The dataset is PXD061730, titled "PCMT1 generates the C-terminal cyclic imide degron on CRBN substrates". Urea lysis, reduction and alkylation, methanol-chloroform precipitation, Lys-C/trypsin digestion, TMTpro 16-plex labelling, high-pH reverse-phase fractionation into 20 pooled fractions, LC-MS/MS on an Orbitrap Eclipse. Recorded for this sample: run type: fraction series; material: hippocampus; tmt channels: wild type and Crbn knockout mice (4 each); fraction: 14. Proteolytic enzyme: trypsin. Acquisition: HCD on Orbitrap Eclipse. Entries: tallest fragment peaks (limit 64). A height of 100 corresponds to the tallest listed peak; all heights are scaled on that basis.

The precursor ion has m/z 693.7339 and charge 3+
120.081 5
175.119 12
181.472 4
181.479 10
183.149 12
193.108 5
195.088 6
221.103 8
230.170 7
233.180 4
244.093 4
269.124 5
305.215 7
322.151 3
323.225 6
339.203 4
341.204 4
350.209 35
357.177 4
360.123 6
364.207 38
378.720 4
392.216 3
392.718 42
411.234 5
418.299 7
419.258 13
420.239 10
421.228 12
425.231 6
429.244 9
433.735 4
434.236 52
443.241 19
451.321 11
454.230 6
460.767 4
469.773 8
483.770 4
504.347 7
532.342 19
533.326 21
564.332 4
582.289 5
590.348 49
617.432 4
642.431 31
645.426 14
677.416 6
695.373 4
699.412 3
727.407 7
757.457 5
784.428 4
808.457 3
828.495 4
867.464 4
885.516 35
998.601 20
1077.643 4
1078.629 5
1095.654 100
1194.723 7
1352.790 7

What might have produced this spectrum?
[+304.2071]-LDGHGTVPLGADQILLR, probability 0.99

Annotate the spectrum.
175.119 y1, 642.431 y5, 757.457 y6, 828.495 y7, 885.516 y8, 998.601 y9, 1095.654 y10, 1194.723 y11, 1352.790 y13, 418.299 b1, 533.326 b2, 590.348 b3, 727.407 b4, 364.207 b4^2, 784.428 b5, 392.718 b5^2, 443.241 b6^2, 1077.643 y10-H2O, 1078.629 y10-NH3, 867.464 b6-H2O, 434.236 b6-H2O^2, 483.770 b7-H2O^2, 699.412 a4, 195.088 int(GH), 244.093 int(DQ), 339.203 int(PLGA), 357.177 int(DQI), 454.230 int(PLGAD), 582.289 int(PLGADQ), 305.215 whole tag

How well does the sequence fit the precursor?
With a calculated m/z of 693.7342, the error comes to -0.5 ppm.

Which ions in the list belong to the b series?
b1, b2, b3, b4, b5 and b6.

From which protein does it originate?
Phospholipid-transporting ATPase IA (ATP8A1, Q9Y2Q0, Homo sapiens), residues 237 to 253 (other genes whose proteins hold it: 1).